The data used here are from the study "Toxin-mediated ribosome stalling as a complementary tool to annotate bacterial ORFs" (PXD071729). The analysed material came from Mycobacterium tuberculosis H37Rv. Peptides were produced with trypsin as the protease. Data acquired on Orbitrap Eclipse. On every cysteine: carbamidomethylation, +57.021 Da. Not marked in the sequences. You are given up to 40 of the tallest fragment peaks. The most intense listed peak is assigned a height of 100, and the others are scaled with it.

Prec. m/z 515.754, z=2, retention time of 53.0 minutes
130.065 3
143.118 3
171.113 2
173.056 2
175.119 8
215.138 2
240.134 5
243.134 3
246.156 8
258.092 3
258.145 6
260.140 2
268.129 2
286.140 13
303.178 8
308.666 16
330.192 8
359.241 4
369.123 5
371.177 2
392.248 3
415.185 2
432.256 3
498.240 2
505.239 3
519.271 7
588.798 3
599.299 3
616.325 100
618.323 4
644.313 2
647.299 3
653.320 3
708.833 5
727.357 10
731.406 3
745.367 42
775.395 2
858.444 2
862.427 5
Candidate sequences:
* N(deam)GIEPCIAR	98%
Theoretical neutral mass: 1029.4913 Da; Neutral mass: 1029.493 Da; Residues whose order the peaks leave open: N1-G2
Peaks accounted for:
130.065 3 ?
143.118 3 int GI-CO
171.113 2 int GI
173.056 2 b2
175.119 8 y1
215.138 2 int IE-CO
240.134 5 ?
243.134 3 int IE
246.156 8 y2
258.092 3 int PC
258.145 6 a3
260.140 2 y4++
268.129 2 b3-H2O
286.140 13 b3
303.178 8 ?
308.666 16 y5++
330.192 8 ?
359.241 4 y3
369.123 5 ?
371.177 2 int PCI
392.248 3 ?
415.185 2 b4
432.256 3 ?
498.240 2 ?
505.239 3 ?
519.271 7 y4
588.798 3 ?
599.299 3 y5-NH3
616.325 100 y5
618.323 4 ?
644.313 2 ?
647.299 3 ?
653.320 3 ?
708.833 5 ?
727.357 10 y6-H2O
731.406 3 ?
745.367 42 y6
775.395 2 ?
858.444 2 y7
862.427 5 ?